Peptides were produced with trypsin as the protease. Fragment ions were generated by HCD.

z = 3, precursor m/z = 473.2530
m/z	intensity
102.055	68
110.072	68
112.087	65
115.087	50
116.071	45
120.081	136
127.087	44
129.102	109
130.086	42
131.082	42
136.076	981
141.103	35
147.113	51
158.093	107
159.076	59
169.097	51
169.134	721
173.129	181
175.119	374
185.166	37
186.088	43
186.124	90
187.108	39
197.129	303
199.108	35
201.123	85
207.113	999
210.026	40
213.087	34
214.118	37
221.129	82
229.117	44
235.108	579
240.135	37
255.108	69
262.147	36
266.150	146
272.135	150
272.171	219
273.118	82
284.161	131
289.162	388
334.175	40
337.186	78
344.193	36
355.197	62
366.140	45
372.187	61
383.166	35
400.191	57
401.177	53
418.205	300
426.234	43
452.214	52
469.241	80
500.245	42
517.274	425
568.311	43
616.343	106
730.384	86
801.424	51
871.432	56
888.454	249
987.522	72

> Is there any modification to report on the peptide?
No, there is none to report.

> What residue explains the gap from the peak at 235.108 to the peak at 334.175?
Peak-to-peak difference 99.067; matches valine (V), residue mass 99.068.

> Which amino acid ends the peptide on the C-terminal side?
That is arginine (R).

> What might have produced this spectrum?
AYVPVSANVVENR (0.99)

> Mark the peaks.
102.055: imm. E; 112.087: imm. R-17; 131.082: internal-SA-28; 136.076: imm. Y; 158.093: y1-17; 159.076: internal-SA; 169.097: internal-VS-18; 169.134: internal-VP-28; 175.119: y1; 186.088: internal-AN; 186.124: internal-NV-28; 187.108: internal-VS; 197.129: internal-VP; 201.123: internal-VE-28; 207.113: a2; 214.118: internal-NV; 229.117: internal-VE; 235.108: b2; 255.108: internal-SAN-18; 266.150: internal-PVS-18; 272.135: y2-17; 273.118: internal-SAN; 284.161: internal-PVS; 289.162: y2; 334.175: b3; 355.197: internal-PVSA; 372.187: internal-VSAN; 400.191: y3-18; 401.177: y3-17; 418.205: y3; 469.241: internal-PVSAN; 500.245: y4-17; 517.274: y4; 568.311: internal-PVSANV; 616.343: y5; 730.384: y6; 801.424: y7; 871.432: y8-17; 888.454: y8; 987.522: y9